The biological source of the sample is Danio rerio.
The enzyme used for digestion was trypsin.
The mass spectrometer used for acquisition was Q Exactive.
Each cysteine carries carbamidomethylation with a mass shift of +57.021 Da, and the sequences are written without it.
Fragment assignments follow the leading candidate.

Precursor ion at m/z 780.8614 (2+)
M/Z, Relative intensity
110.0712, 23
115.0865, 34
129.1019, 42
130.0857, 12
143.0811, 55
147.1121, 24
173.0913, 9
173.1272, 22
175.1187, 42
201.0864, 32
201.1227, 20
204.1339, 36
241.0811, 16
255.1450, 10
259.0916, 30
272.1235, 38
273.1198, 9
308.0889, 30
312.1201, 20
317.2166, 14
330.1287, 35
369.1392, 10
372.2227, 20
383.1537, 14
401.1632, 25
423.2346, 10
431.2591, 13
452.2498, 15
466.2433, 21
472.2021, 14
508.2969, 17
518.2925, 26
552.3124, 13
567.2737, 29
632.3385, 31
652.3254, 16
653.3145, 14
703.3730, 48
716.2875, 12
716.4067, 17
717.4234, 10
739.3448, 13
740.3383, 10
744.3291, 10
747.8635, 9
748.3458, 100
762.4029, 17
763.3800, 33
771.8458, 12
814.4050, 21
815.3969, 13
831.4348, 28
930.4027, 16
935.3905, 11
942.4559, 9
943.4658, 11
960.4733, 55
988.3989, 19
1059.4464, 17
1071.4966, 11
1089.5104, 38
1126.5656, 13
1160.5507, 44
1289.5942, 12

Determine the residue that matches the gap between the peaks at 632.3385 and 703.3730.
That is a gap of 71.0345, so it matches alanine (A) (residue mass 71.0371).

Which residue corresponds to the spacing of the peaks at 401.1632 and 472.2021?
The separation is 71.0389, consistent with alanine (A) at residue mass 71.0371.

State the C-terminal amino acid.
Lysine, written K.

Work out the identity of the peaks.
a2 = 115.0865; y1-H2O = 129.1019; y1-NH3 = 130.0857; b2 = 143.0811; y1 = 147.1121; internal AE-CO = 173.0913; internal AE = 201.0864; y2 = 204.1339; internal EE-H2O = 241.0811; internal EE = 259.0916; b3 = 272.1235; internal ANS = 273.1198; internal AEE-H2O = 312.1201; y3 = 317.2166; internal AEE = 330.1287; b4-H2O = 383.1537; b4 = 401.1632; y4 = 431.2591; b5 = 472.2021; y5 = 518.2925; y6 = 632.3385; y7 = 703.3730; precursor-H2O 2+ = 771.8458; y8-NH3 = 814.4050; y8 = 831.4348; y9-H2O = 942.4559; y9-H2O isotope = 943.4658; y9 = 960.4733; y10-H2O = 1071.4966; y10 = 1089.5104; y11 = 1160.5507; y12 = 1289.5942

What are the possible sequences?
AAEEAEEQANSNLGK
Assignment confidence: 99%
Alternatives: none found

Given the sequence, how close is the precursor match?
Expected m/z 780.8604; deviation +1.2 ppm.

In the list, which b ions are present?
b2, b3, b4 and b5.

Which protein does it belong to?
Myosin-7 (LOC100329748, A0AC58ISS6), residues 1885 to 1899; the same sequence is also encoded elsewhere (other genes: 1).